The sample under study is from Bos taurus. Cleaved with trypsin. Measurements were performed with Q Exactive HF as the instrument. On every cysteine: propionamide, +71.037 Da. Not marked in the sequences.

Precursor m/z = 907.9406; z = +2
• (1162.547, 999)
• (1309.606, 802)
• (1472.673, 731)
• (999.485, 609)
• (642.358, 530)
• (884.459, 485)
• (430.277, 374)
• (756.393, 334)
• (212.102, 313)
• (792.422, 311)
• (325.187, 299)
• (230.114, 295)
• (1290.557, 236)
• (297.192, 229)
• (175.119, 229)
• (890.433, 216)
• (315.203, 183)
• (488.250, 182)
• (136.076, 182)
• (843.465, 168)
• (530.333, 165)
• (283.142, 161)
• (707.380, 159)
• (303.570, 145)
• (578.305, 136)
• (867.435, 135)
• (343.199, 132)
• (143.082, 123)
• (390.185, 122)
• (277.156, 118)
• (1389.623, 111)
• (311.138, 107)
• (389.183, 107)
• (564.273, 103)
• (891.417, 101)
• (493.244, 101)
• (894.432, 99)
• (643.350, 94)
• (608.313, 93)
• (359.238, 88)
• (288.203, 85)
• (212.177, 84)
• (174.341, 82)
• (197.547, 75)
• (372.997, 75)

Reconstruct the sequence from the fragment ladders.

With m/z 907.9406 and charge 2+, the precursor has a neutral mass of 1813.867 Da.

In the y series, reading runs from the C-terminus and begins at water plus a proton (19.018):
y1 175.119: +156.101 = R
y2 288.203: +113.084 = L/I
y3 359.238: +71.035 = A
y4 430.277: +71.039 = A
y6 642.358: +212.081 = possibly D + P (order not shown)
y7 756.393: +114.035 = N
y8 884.459: +128.066 = Q
y9 999.485: +115.026 = D
y10 1162.547: +163.062 = Y
y11 1309.606: +147.059 = F
y12 1472.673: +163.067 = Y
From the end of the y ladder to the whole peptide (MH+): 342.20 = residues not identified by this step

Here is the b series, read from the N-terminus and starting from a proton (1.007):
b2 143.082: +142.075 = a mass that would fit A + A
b3 230.114: +87.032 = S
b4 343.199: +113.085 = L/I

Putting the steps together: [142.075]SLYFYDQN[212.081]AALR. This is not a full sequence. Mass does not tell L from I, so L stands for either.

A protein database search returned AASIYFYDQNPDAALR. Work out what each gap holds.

AA weighs 142.074, for the gap of 142.075.
PD weighs 212.080, for the gap of 212.081.
Whole peptide: calculated 1813.864 Da, measured 1813.867.

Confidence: 99%
Peak identities:
m/z 136.076: immonium Y
m/z 143.082: b2
m/z 175.119: y1
m/z 212.102: b3-H2O
m/z 230.114: b3
m/z 277.156: IY internal
m/z 283.142: YF-CO internal
m/z 288.203: y2
m/z 311.138: YF internal
m/z 315.203: a4
m/z 325.187: b4-H2O
m/z 343.199: b4
m/z 359.238: y3
m/z 430.277: y4
m/z 488.250: b5-H2O
m/z 642.358: y6
m/z 756.393: y7
m/z 867.435: y8-NH3
m/z 884.459: y8
m/z 999.485: y9
m/z 1162.547: y10
m/z 1309.606: y11
m/z 1472.673: y12